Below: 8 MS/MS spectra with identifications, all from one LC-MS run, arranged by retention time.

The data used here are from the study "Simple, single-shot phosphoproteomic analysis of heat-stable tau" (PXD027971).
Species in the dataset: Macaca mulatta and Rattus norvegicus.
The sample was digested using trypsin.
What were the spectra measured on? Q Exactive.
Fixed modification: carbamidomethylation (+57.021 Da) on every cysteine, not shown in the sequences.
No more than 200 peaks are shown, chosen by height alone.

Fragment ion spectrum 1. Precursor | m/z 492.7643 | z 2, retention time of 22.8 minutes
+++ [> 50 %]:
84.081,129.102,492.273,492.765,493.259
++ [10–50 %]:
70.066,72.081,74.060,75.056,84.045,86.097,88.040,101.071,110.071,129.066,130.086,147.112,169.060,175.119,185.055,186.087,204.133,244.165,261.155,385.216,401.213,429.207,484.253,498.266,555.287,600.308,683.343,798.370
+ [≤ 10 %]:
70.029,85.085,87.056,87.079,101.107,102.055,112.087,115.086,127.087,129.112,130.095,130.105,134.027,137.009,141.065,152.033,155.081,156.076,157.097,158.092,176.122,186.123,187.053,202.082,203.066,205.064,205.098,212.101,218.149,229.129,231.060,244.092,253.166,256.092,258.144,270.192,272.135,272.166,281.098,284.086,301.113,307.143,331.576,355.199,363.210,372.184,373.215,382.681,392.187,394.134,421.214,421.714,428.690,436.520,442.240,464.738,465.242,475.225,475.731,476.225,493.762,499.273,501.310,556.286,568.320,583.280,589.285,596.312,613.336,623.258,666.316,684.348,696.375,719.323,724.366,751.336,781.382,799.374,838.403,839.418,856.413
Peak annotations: 70.066 = imm(P), 84.045 = imm(Q-NH3), 84.081 = imm(K-NH3), 85.085 = imm(K-NH3) 13C, 86.097 = imm(L/I), 87.056 = imm(N), 88.040 = imm(D), 101.071 = imm(Q), 101.107 = imm(K), 112.087 = imm(R-NH3), 129.102 = y1-H2O, 129.112 = imm(R), 130.086 = y1-NH3, 147.112 = y1, 186.123 = y2-H2O, 204.133 = y2, 253.166 = b2-NH3, 261.155 = y3, 270.192 = b2, 372.184 = y4-NH3, 382.681 = b7-NH3²⁺, 385.216 = b3, 465.242 = b4-NH3, 484.253 = precursor-NH3²⁺, 492.765 = precursor²⁺, 568.320 = a5, 583.280 = y6-NH3, 596.312 = b5, 600.308 = y6, 696.375 = a6, 724.366 = b6, 781.382 = b7, 838.403 = b8
Call: IRDPNQGGK
Conf.: 99%
Matched intensity: 43%; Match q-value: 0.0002

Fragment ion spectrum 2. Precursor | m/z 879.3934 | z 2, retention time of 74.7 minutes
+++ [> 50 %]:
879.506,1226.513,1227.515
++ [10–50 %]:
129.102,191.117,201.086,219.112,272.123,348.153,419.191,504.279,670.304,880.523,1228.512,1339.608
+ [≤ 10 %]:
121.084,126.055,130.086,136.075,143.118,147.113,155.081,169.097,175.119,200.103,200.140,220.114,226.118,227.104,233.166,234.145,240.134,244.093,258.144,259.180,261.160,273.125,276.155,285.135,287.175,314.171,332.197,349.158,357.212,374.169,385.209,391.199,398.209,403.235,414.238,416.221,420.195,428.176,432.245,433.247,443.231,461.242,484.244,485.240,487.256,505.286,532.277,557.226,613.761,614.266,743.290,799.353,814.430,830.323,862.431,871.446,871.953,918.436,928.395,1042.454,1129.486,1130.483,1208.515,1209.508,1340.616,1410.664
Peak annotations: 129.102 = y1-H2O, 130.086 = y1-NH3, 136.075 = imm(Y), 147.113 = y1, 191.117 = a2, 201.086 = int(AE), 219.112 = b2, 220.114 = b2 13C, 234.145 = y2, 244.093 = int(NE), 272.123 = int(AEA), 273.125 = int(AEA) 13C, 314.171 = int(EAL), 348.153 = b3, 349.158 = b3 13C, 385.209 = int(AEAL), 391.199 = a4, 419.191 = b4, 420.195 = b4 13C, 428.176 = int(PSNE), 484.244 = y4, 504.279 = a5, 505.286 = a5 13C, 532.277 = b5, 613.761 = y11²⁺, 614.266 = y11²⁺ 13C, 670.304 = y6, 799.353 = y7, 928.395 = y8, 1129.486 = y10, 1130.483 = y10 13C, 1208.515 = y11-H2O, 1209.508 = y11-H2O 13C, 1226.513 = y11, 1227.515 = y11 13C, 1228.512 = y11 13C2, 1339.608 = y12, 1340.616 = y12 13C, 1410.664 = y13
Call: FAEALPSNEEGESYSK
Conf.: 99%
Matched intensity: 69%; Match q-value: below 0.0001

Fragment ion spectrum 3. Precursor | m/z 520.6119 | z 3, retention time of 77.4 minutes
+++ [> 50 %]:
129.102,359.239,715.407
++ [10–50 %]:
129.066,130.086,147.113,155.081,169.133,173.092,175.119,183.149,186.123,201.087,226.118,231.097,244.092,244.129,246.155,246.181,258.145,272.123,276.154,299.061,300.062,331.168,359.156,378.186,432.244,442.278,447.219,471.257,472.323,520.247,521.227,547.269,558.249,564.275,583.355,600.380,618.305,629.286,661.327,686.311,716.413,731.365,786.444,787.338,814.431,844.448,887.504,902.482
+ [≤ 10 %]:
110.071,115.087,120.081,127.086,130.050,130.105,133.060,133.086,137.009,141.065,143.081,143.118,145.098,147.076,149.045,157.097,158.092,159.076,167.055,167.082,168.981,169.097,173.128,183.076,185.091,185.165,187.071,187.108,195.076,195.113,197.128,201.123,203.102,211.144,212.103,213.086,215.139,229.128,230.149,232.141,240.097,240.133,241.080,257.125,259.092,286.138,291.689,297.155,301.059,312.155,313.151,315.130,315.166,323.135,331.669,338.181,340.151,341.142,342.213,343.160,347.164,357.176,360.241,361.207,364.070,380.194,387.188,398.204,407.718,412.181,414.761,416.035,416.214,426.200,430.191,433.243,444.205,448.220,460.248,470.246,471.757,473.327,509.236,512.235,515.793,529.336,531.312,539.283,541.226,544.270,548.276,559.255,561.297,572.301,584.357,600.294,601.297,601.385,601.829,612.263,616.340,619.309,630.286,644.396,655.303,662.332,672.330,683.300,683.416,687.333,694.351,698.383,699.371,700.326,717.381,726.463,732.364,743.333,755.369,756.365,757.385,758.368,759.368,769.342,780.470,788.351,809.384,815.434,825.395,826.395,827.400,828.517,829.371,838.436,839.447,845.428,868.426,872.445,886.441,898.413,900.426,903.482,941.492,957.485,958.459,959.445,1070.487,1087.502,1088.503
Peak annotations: 129.102 = y1-H2O, 130.086 = y1-NH3, 130.105 = y1-H2O 13C, 147.113 = y1, 231.097 = a2, 241.080 = b2-H2O, 246.181 = y2, 259.092 = b2, 340.151 = b3-H2O, 361.207 = y3, 432.244 = y4, 433.243 = y4 13C, 512.235 = b5-H2O, 515.793 = y9²⁺, 531.312 = y5, 601.829 = y11²⁺, 644.396 = y6, 898.413 = b8-H2O, 902.482 = y8, 903.482 = y8 13C
Call: EEVATKEELVADVK
Conf.: 90%
Matched intensity: 16%; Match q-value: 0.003
Probably co-isolated: GKTEQQTADQLLAR, 3+, precursor 520.28. Ions: 175.119 = y1, 186.123 = b2, 246.155 = y2, 359.239 = y3, 416.214 = b4, 472.323 = y4, 544.270 = b5, 600.380 = y5, 672.330 = b6, 715.407 = y6, 786.444 = y7, 959.445 = b9, 1087.502 = b10

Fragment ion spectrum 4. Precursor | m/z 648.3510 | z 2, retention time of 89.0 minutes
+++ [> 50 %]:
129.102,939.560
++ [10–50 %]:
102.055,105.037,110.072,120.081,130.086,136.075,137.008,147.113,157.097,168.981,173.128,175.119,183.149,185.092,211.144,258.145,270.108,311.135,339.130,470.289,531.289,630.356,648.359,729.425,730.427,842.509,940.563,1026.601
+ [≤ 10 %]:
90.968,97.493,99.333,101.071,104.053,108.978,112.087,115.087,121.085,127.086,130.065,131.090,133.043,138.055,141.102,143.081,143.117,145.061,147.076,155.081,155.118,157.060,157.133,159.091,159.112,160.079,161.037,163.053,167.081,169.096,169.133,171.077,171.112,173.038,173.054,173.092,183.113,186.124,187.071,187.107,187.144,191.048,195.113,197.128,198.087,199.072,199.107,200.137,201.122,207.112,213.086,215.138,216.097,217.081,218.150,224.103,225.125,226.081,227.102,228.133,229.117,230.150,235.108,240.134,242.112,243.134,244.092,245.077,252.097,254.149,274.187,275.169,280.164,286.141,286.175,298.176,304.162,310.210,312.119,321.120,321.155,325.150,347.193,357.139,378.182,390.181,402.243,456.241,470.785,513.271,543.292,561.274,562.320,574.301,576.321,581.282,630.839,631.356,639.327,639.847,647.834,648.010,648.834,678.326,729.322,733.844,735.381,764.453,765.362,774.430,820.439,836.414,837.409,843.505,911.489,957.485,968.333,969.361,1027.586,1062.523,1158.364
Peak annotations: 101.071 = imm(Q), 102.055 = imm(E), 112.087 = imm(R-NH3), 145.061 = a2, 173.054 = b2, 175.119 = y1, 242.112 = a3, 252.097 = b3-H2O, 270.108 = b3, 274.187 = y2, 280.164 = int(SPL-H2O), 298.176 = int(SPL), 310.210 = int(PLV), 339.130 = b4-H2O, 357.139 = b4, 402.243 = y3, 456.241 = int(VVEQ), 470.289 = y8²⁺, 513.271 = y4-H2O, 531.289 = y4, 562.320 = y10²⁺, 630.356 = y5, 631.356 = y5 13C, 729.425 = y6, 730.427 = y6 13C, 842.509 = y7, 939.560 = y8, 940.563 = y8 13C, 1026.601 = y9
Call: DGPSPLVVEQVR
Conf.: 99%
Matched intensity: 38%; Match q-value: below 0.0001

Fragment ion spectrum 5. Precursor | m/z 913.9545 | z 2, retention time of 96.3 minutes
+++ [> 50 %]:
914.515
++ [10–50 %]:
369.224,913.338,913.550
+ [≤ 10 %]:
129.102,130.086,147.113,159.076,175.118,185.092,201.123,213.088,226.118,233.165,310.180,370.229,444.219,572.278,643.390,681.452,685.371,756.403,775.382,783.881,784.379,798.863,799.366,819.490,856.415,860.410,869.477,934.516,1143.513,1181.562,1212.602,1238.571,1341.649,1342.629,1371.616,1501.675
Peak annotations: 175.118 = y1, 233.165 = a2, 444.219 = y4, 572.278 = y5, 685.371 = y6, 756.403 = y7, 775.382 = y14-NH3²⁺, 783.881 = y14²⁺, 784.379 = y14²⁺ 13C, 869.477 = y8, 1212.602 = y11, 1341.649 = y12
Call: FLPQENNDLALQPGDR
Conf.: 99%
Matched intensity: 15%; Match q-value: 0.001

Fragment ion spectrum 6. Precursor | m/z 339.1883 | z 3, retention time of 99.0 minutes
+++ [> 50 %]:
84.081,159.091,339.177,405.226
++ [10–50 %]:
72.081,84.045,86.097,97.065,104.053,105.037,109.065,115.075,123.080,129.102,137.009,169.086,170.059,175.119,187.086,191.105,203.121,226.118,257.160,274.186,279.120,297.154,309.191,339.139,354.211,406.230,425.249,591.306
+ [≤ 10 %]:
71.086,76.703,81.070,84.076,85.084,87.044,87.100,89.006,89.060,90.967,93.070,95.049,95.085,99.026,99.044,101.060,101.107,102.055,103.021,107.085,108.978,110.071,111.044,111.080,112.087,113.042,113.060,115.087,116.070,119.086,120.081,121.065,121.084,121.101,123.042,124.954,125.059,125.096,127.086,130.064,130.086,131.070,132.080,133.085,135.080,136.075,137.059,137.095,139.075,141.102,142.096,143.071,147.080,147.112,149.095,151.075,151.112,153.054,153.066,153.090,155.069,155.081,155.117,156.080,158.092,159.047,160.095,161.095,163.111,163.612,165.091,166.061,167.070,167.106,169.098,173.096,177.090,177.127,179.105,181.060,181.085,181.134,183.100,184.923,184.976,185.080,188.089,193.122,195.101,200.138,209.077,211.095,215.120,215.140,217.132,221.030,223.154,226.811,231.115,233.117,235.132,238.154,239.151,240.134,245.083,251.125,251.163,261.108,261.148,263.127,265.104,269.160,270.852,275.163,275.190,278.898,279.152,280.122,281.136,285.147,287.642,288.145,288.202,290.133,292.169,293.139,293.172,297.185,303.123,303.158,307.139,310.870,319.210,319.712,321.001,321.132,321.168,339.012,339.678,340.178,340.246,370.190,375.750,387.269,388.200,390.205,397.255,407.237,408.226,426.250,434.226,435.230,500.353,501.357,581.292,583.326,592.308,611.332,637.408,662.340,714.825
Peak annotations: 72.081 = imm(V), 84.081 = imm(K-NH3), 85.084 = imm(K-NH3) 13C, 101.107 = a1, 104.053 = imm(M), 112.087 = imm(R-NH3), 120.081 = b3-H2O²⁺, 158.092 = y1-NH3, 159.091 = imm(W), 160.095 = imm(W) 13C, 169.098 = b4-NH3²⁺, 175.119 = y1, 200.138 = b2, 226.118 = int(AGP), 239.151 = b3-H2O, 240.134 = b3-NH3, 257.160 = b3, 274.186 = y2, 275.190 = y2 13C, 287.642 = y4-NH3²⁺, 288.145 = y4-NH3²⁺ 13C, 297.154 = int(AGPA), 354.211 = b4, 388.200 = y3-NH3, 397.255 = a5, 405.226 = y3, 406.230 = y3 13C, 407.237 = y3 13C2, 408.226 = b5-NH3, 425.249 = b5, 426.250 = b5 13C, 591.306 = y4, 592.308 = y4 13C, 611.332 = b6, 662.340 = y5
Call: KAGPAWMVR
Conf.: 99%
Matched intensity: 41%; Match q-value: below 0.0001

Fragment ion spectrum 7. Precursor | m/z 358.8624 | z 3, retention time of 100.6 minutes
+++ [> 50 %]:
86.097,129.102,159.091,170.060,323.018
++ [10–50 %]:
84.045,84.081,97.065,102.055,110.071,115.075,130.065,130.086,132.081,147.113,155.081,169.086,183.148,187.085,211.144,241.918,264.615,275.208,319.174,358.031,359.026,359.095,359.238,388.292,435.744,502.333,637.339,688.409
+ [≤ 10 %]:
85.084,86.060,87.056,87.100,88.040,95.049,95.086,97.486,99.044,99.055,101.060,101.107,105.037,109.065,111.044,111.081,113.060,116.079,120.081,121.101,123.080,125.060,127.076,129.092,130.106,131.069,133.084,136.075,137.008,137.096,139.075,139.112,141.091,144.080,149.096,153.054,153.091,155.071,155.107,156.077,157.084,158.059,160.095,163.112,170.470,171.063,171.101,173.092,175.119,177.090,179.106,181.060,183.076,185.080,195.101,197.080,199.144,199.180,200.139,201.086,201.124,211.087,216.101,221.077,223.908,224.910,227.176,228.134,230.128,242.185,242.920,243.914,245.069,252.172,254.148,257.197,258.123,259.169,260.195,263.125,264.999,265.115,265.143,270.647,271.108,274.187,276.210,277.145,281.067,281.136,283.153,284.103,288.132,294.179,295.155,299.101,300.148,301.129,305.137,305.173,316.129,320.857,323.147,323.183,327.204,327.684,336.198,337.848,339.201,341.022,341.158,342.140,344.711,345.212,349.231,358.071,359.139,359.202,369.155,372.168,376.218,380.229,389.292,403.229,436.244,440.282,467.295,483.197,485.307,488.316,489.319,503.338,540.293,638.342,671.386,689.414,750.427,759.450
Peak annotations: 84.045 = imm(E-H2O), 84.081 = imm(K-NH3), 85.084 = imm(K-NH3) 13C, 86.097 = imm(L/I), 87.056 = imm(N), 87.100 = imm(L/I) 13C, 101.107 = imm(K), 102.055 = imm(E), 129.102 = y1-H2O, 130.086 = y1-NH3, 130.106 = y1-H2O 13C, 147.113 = y1, 159.091 = imm(W), 160.095 = imm(W) 13C, 257.197 = y2-H2O, 275.208 = y2, 276.210 = y2 13C, 288.132 = a2, 316.129 = b2, 336.198 = y5-NH3²⁺, 344.711 = y5²⁺, 345.212 = y5²⁺ 13C, 369.155 = b3-H2O, 372.168 = int(AWN), 380.229 = y6²⁺, 388.292 = y3, 389.292 = y3 13C, 435.744 = y7-H2O²⁺, 436.244 = y7-H2O²⁺ 13C, 485.307 = y4-NH3, 502.333 = y4, 503.338 = y4 13C, 671.386 = y5-NH3, 688.409 = y5, 689.414 = y5 13C, 759.450 = y6
Call: WEAWNLKK
Conf.: 99%
Matched intensity: 34%; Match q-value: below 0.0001

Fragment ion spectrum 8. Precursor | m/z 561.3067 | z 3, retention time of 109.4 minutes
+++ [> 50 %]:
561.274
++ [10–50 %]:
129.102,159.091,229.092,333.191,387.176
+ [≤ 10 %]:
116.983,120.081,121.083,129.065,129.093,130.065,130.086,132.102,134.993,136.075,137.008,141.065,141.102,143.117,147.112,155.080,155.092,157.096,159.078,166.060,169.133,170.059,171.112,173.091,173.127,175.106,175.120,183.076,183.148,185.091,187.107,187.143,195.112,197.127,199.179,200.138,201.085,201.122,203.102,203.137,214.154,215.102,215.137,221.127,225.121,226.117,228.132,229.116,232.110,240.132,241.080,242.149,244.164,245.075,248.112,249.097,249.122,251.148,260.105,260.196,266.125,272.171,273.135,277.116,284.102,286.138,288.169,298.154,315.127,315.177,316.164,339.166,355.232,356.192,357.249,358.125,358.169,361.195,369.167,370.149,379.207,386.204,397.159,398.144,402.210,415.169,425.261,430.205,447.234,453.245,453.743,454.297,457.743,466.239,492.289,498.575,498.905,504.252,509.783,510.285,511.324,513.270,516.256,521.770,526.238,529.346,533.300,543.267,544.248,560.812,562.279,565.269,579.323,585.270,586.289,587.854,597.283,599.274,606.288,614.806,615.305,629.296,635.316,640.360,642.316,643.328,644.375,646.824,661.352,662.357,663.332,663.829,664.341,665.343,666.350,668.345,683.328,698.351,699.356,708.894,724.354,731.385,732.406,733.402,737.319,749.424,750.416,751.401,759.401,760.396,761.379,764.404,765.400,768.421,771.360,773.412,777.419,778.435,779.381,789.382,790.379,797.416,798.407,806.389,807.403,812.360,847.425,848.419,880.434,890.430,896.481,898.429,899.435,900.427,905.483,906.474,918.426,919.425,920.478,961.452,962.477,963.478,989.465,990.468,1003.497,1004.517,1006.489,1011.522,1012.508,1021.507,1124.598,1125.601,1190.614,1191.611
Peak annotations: 129.102 = y1-H2O, 130.086 = y1-NH3, 147.112 = y1, 248.112 = b2-H2O, 249.097 = b2-NH3, 260.196 = y2, 266.125 = b2, 357.249 = y3, 361.195 = b3-H2O, 379.207 = b3, 453.245 = y8²⁺, 453.743 = y8²⁺ 13C, 454.297 = y4, 457.743 = b8²⁺, 492.289 = b4, 509.783 = y9²⁺, 510.285 = y9²⁺ 13C, 511.324 = y5, 513.270 = b9-NH3²⁺, 521.770 = b9²⁺, 586.289 = b10²⁺, 606.288 = b11-NH3²⁺, 614.806 = b11²⁺, 615.305 = b11²⁺ 13C, 640.360 = y6, 663.332 = b12²⁺, 663.829 = b12²⁺ 13C, 664.341 = b6, 665.343 = b6 13C, 666.350 = b6 13C2, 708.894 = y13²⁺, 749.424 = a7, 750.416 = y7-H2O, 751.401 = y7-NH3, 759.401 = b7-H2O, 764.404 = y14-NH3²⁺, 768.421 = y7, 777.419 = b7, 896.481 = b8-H2O, 905.483 = y8, 1190.614 = y11, 1191.611 = y11 13C
Call: HQLLGDLHQEGPPLK
Conf.: 99%
Matched intensity: 17%; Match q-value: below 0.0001